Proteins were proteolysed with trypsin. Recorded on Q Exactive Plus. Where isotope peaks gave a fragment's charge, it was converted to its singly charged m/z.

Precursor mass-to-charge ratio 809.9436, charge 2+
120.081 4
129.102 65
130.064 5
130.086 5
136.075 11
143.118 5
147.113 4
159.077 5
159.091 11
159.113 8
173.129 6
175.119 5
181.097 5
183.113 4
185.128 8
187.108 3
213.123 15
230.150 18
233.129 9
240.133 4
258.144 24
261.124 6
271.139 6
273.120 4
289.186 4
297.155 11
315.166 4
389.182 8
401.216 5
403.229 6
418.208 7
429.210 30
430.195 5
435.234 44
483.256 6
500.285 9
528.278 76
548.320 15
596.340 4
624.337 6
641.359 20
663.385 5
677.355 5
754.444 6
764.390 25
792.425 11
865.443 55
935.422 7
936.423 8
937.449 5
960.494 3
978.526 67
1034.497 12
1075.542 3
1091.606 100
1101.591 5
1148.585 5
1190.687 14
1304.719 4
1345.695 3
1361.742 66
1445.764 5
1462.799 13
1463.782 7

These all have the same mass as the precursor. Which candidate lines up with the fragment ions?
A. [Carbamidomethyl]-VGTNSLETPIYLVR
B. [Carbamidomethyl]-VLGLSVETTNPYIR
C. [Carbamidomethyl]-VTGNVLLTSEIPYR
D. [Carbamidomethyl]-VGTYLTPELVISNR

It is C, [Carbamidomethyl]-VTGNVLLTSEIPYR. Matched fragment ions of the b and y series: 7 for A, 3 for B, 18 for C and 4 for D.

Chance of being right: 85%
Fragment annotation:
mz,ion
129.102,a1
136.075,immonium Y
159.077,int(TG)
175.119,y1
230.150,a2
233.129,int(PY-CO)
240.133,b2-H2O
258.144,b2
261.124,int(PY)
271.139,int(GNV)
273.120,int(TGN)
297.155,b3-H2O
315.166,b3
401.216,a4
418.208,y3-NH3
429.210,b4
435.234,y3
500.285,a5
528.278,b5
548.320,y4
624.337,b6-NH3
641.359,b6
677.355,y5
754.444,b7
764.390,y6
865.443,y7
978.526,y8
1091.606,y9
1190.687,y10
1304.719,y11
1361.742,y12
1445.764,y13-NH3
1462.799,y13